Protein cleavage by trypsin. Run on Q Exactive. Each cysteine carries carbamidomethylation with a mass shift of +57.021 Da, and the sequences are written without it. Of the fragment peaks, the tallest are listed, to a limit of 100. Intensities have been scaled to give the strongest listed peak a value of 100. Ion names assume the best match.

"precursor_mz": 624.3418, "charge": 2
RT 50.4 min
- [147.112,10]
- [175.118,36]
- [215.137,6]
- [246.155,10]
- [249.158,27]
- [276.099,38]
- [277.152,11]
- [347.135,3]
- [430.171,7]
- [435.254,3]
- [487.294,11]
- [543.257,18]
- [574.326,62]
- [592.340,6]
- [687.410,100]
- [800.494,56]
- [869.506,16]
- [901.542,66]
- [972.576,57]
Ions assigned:
y6 687.410
y8 901.542
y5 574.326
y9 972.576
y7 800.494
b3 276.099
y1 175.118
b6-H2O 543.257
y4 487.294
y2 246.155
b5-H2O 430.171
internal TI 215.137
parent-CH4SO²⁺ 592.340
b4 347.135
Assignment: AGM(ox)ATILSQLAR (prob. 99%)
Modified residues: oxidation on M3
Chemical formula: C52H94N16O17S
Theoretical neutral mass: 1246.6704 Da
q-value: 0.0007